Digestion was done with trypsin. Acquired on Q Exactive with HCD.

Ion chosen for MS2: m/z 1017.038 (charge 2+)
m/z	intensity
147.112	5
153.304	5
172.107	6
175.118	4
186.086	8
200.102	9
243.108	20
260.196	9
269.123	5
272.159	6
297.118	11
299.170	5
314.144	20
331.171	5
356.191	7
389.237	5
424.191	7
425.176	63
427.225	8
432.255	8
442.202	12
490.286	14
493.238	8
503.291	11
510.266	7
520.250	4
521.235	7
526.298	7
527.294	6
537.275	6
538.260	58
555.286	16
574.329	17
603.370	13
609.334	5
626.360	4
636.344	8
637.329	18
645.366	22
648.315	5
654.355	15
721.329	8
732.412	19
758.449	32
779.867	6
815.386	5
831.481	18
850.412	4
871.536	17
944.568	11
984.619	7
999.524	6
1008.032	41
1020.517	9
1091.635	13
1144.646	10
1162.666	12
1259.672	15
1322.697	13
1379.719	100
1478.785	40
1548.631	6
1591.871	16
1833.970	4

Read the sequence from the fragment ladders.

Since the precursor at m/z 1017.038 has charge 2+, its neutral mass is 2032.061 Da.

From the C-terminus, the y series, with water plus one proton (19.018) as its origin:
y1 147.112: +128.094 = K
y2 260.196: +113.084 = L/I
y3 389.237: +129.041 = E
y4 490.286: +101.049 = T
y5 603.370: +113.084 = L/I
y6 732.412: +129.042 = E
y7 831.481: +99.069 = V
y8 944.568: +113.087 = L/I
y9 1091.635: +147.067 = F
y10 1162.666: +71.031 = A
y11 1322.697: +160.031 = C(+57.02)
y12 1379.719: +57.022 = G
y13 1478.785: +99.066 = V
y14 1591.871: +113.086 = L/I
y? 1833.970: +242.099 = perhaps N + Q (order unknown)
End of the y ladder to MH+: 199.10 = perhaps A + Q (order unknown)

For the b series, read from the N-terminus and start from a proton (1.007):
b2 200.102: +199.095 = perhaps A + Q (order unknown)
b? 314.144: +114.042 = a mass that would fit N, or G + G
b? 442.202: +128.058 = Q
b? 555.286: +113.084 = L/I
b? 654.355: +99.069 = V

The steps fix [199.095 Da][114.042 Da]QLVGC[+57.0215]AFLVELTELK, where a mass stands for residues that they leave open. Mass does not tell L from I, so L stands for either.

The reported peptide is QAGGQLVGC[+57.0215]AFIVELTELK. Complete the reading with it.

QA weighs 199.096, for the gap of 199.095.
GG weighs 114.043, for the gap of 114.042.
The whole peptide comes to 2032.066 Da, against 2032.061 measured.

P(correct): 99%
Matched peaks: 147.112 is y1; 172.107 is a2; 186.086 is GQ internal; 200.102 is b2; 243.108 is GGQ internal; 260.196 is y2; 297.118 is b4-NH3; 299.170 is GQL internal; 314.144 is b4; 356.191 is GGQL internal; 389.237 is y3; 424.191 is b5-H2O; 425.176 is b5-NH3; 442.202 is b5; 490.286 is y4; 527.294 is a6; 537.275 is b6-H2O; 538.260 is b6-NH3; 555.286 is b6; 603.370 is y5; 626.360 is a7; 636.344 is b7-H2O; 637.329 is b7-NH3; 654.355 is b7; 732.412 is y6; 831.481 is y7; 944.568 is y8; 1008.032 is prec-H2O++; 1091.635 is y9; 1162.666 is y10; 1322.697 is y11; 1379.719 is y12; 1478.785 is y13; 1591.871 is y14; 1833.970 is y17